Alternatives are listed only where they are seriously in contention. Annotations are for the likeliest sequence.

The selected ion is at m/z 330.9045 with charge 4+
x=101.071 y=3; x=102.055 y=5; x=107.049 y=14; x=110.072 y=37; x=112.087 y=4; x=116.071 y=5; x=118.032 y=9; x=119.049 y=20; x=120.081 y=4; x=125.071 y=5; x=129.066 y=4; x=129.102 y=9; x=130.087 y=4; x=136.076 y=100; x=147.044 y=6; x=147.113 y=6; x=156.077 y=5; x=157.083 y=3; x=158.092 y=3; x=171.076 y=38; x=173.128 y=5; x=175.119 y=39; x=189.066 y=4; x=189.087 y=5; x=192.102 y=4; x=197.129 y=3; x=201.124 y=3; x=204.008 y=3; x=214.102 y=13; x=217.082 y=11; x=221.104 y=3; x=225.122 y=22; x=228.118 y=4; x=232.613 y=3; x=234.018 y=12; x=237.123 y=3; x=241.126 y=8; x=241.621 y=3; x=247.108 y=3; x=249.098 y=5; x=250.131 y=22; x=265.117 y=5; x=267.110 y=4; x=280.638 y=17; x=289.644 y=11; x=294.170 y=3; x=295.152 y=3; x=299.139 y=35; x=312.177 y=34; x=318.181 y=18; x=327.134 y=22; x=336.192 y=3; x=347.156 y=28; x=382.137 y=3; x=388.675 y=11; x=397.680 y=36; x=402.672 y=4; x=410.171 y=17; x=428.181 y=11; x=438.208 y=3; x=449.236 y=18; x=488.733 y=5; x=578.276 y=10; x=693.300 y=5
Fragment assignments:
102.055  imm E
110.072  imm H
112.087  imm R-NH3
136.076  imm Y
158.092  y1-NH3
173.128  int. TV-CO
175.119  y1
189.087  int. TD-CO
201.124  int. TV
217.082  int. TD
225.122  y3++
237.123  int. YT-CO
247.108  int. YT-H2O
249.098  int. EH-H2O
265.117  int. YT
267.110  int. EH
280.638  y4-H2O++
289.644  y4++
295.152  y2-NH3
299.139  a2
312.177  y2
327.134  b2
347.156  y5++
382.137  int. DEH
388.675  y6-H2O++
397.680  y6++
410.171  b3-H2O
428.181  b3
438.208  y7-H2O++
449.236  y3
488.733  y8-H2O++
578.276  y4
693.300  y5
Proposed peptide: YYTVTDEHHR [very high]
Modified residues: none; Calculated mass: 1319.5895 Da; Mass error: -0.4 ppm

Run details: The biological material was derived from Homo sapiens. Sample conditions: material: peripheral blood mononuclear cell nuclear extract; treatment: none (nuclear proteome); extract: nuclear extract, FASP digest; method: label-free, SAX fractionation; fraction: SAX pH 6. The peptide ions were fragmented by HCD.